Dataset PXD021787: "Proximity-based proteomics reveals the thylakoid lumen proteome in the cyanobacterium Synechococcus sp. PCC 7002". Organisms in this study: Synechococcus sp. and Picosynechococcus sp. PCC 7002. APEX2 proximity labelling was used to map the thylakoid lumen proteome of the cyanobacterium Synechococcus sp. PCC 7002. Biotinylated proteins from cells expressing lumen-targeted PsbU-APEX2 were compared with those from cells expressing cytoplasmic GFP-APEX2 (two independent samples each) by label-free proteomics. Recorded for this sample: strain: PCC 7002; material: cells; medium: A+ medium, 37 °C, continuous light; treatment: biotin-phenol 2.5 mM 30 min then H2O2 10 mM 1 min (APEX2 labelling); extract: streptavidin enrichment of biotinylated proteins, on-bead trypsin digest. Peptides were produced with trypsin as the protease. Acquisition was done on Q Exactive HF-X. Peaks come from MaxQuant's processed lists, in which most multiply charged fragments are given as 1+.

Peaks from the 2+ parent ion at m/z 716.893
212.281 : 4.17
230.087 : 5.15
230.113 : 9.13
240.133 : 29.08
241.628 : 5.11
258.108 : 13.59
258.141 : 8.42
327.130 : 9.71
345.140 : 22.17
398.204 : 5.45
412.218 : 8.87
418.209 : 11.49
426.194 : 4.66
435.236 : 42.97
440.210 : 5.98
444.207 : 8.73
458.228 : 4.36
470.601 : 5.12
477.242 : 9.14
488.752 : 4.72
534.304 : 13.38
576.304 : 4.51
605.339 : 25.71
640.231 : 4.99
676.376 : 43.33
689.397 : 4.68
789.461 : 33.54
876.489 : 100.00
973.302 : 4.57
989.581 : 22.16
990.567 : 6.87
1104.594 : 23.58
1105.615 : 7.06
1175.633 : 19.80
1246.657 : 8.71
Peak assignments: y3 at 435.236, y4 at 534.304, y5 at 605.339, y6 at 676.376, y7 at 789.461, y8 at 876.489, y9 at 989.581, y10 at 1104.594, y11 at 1175.633, y12 at 1246.657, b3 at 258.141, b5 at 444.207, y3-NH3 at 418.209, b3-H2O at 240.133, b5-H2O at 426.194, int. SAA at 230.113, int. AAD at 258.108, int. SAAD at 345.140
Rank 1: VSAADISLAAVPYR
Confidence: 99%
Chemical formula: C64H105N17O20
Intensity explained: 81%
Bond coverage: 10 of 13
Source protein: Phycobilisome rod-core linker polypeptide CpcG (cpcG, Q05238)
Residues: 234-247
Neutral mass: 1431.771 Da
Order not shown by the fragments: V1-S2, P12-R14